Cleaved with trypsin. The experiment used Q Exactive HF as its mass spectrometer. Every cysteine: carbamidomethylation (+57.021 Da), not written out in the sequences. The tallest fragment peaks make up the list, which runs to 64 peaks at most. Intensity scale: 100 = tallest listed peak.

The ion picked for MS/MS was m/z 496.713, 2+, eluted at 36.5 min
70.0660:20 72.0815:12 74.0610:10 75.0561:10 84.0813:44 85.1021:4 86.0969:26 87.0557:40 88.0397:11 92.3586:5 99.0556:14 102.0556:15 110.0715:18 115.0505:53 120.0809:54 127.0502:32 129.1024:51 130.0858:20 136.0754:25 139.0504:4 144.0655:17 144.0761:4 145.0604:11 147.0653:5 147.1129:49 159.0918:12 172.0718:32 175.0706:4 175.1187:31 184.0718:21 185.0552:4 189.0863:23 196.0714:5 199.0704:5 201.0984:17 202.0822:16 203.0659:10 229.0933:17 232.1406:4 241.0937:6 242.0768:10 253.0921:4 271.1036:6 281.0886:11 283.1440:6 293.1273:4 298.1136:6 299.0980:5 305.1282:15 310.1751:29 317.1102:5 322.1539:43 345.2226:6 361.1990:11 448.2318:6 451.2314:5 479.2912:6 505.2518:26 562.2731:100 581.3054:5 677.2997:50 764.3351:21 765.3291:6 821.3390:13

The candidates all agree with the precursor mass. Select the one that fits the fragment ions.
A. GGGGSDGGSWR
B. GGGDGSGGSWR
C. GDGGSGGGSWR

The answer is GGGGSDGGSWR, option A. Matched b and y ion counts: 10 for A, 8 for B and 5 for C.

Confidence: very high, 99%
Matched peaks: 562.2731 (y5), 115.0505 (b2), 677.2997 (y6), 87.0557 (a2), 172.0718 (b3), 175.1187 (y1), 505.2518 (y4), 764.3351 (y7), 184.0718 (internal GGS-H2O), 201.0984 (a4), 229.0933 (b4), 202.0822 (internal GGS), 159.0918 (Imm-W), 88.0397 (Imm-D), 361.1990 (y2), 448.2318 (y3), 298.1136 (b5-H2O), 317.1102 (internal GGSD), 144.0761 (a3)